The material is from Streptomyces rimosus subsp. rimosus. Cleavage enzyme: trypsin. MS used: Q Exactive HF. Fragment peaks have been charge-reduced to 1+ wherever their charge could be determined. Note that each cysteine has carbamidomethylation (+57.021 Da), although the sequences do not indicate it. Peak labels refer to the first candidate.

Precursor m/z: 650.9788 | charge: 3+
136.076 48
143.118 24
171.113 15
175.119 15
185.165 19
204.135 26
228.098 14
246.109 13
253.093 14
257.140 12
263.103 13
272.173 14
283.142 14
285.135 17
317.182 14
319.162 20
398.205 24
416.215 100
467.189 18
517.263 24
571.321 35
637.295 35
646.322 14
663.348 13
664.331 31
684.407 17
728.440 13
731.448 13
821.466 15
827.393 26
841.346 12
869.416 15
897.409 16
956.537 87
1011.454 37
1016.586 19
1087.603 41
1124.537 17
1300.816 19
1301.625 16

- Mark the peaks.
  204.135 y2 +GK; 319.162 y3 +N(deam); 416.215 y4 +P; 517.263 y5 +T; 664.331 y6 +F; 827.393 y7 +Y; 171.113 b2 +AV; 637.295 b6; 897.409 b8 +PY; 1011.454 b9 +N; 1124.537 b10 +L; 398.205 y4-H2O; 646.322 y6-H2O; 143.118 a2; 869.416 a8; 253.093 HD internal; 467.189 DVHD internal; 136.076 imm Y

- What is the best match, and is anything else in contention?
  AVDVHDPYNLYFTPN(deam)GK
How sure: 98%

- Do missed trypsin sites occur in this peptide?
  No site was missed.

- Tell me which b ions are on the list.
  b2, b6, b8, b9 and b10.